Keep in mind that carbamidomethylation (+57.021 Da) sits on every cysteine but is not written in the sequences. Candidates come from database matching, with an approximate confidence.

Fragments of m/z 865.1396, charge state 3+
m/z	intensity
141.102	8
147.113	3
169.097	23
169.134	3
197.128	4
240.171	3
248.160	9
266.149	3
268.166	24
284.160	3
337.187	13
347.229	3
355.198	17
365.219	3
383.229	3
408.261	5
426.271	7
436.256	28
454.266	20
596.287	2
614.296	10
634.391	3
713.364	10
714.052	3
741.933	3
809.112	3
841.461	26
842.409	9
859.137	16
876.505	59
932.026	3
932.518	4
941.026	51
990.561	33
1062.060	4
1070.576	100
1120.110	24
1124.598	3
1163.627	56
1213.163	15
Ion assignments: y1 = 147.113, y2 = 248.160, y3 = 347.229, y12 2+ = 634.391, y14 2+ = 741.933, y17 2+ = 876.505, y18 2+ = 941.026, y19 2+ = 990.561, y20 2+ = 1070.576, y21 2+ = 1120.110, y22 2+ = 1163.627, y23 2+ = 1213.163, y23 3+ = 809.112, y24 3+ = 841.461, b2 = 169.097, b3 = 268.166, b4 = 355.198, b5 = 454.266, b6 = 614.296, b7 = 713.364, b8 = 842.409, y18-H2O 2+ = 932.026, y18-NH3 2+ = 932.518, y20-NH3 2+ = 1062.060, b4-H2O = 337.187, b5-H2O = 436.256, b6-H2O = 596.287, a2 = 141.102, a3 = 240.171, a5 = 426.271, precursor-H2O 3+ = 859.137, int PV-CO = 169.134, int PV = 197.128, int PVS-H2O = 266.149, int PVS = 284.160, int PVSV = 383.229
Shortlist: {"APVSVCVEPTASQPLRSPVGTLVTK": "firm"}
Intensity explained: 98%; Cleavages seen: 13 of 24; Precursor neutral mass: 2592.397 Da; Residues whose order the peaks leave open: P9-A11, S12-Q13, P14-L22

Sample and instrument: Conditions of this sample: run type: standard. Note that fragmentation was by HCD. Source: synthetic peptides.